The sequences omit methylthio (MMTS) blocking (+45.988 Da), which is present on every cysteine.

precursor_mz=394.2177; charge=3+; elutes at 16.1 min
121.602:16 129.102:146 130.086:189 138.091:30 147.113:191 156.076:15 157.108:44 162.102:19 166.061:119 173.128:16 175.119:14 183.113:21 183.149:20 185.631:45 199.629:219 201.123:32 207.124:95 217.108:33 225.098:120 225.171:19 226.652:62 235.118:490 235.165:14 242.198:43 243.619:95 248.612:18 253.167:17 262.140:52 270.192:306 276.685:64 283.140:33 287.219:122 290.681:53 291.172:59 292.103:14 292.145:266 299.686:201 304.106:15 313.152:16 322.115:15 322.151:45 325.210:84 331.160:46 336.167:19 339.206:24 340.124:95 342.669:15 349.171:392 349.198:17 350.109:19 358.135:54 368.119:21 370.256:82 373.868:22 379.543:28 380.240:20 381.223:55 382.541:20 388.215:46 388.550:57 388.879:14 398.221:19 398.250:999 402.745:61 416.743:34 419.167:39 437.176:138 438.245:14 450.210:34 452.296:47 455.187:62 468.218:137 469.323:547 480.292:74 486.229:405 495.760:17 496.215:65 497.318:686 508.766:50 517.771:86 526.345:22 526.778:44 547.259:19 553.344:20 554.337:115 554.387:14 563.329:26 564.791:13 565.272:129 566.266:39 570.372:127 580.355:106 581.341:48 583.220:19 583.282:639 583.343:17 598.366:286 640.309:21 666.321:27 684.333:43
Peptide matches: {"RLQVTPHSDK": "99%"}
Modifications: none
Theoretical neutral mass: 1179.6360 Da
Precursor mass error: -4.0 ppm
Backbone bonds with an ion: 8 of 9
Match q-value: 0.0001
Taxon: Marchantia polymorpha
Neutral mass: 1179.631 Da
Residues the ladder does not order: R1-L2
What each peak is:
y1-H2O+: 129.10
y1-NH3+: 130.09
y1+: 147.11
int(VT-CO): 173.13
int(VT-H2O): 183.11
b3++: 199.63
int(VT): 201.12
int(PH-CO): 207.12
int(HS): 225.10
int(PH): 235.12
a2+: 242.20
y4++: 243.62
b2-NH3+: 253.17
y2+: 262.14
b2+: 270.19
y5-H2O++: 283.14
b5-H2O++: 290.68
b5-NH3++: 291.17
y5++: 292.15
b5++: 299.69
int(HSD-H2O): 322.12
int(PHS): 322.15
y3-H2O+: 331.16
int(TPH): 336.17
b6-H2O++: 339.21
int(HSD): 340.12
y6++: 342.67
y3+: 349.17
a3+: 370.26
b3-H2O+: 380.24
b3-NH3+: 381.22
precursor-H2O+++: 388.22
precursor-H2O+++ M+1: 388.55
b3+: 398.25
b7++: 416.74
int(PHSD): 437.18
y4-H2O+: 468.22
a4+: 469.32
b4-NH3+: 480.29
y4+: 486.23
b4+: 497.32
b9-H2O++: 508.77
b9++: 517.77
y5-H2O+: 565.27
a5+: 570.37
b5-H2O+: 580.36
b5-NH3+: 581.34
y5+: 583.28
b5+: 598.37
y6-H2O+: 666.32
y6+: 684.33

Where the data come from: Sample origin: Marchantia polymorpha. Protein digestion was performed with trypsin. MS/MS on Orbitrap Exploris 480, fragmentation by HCD.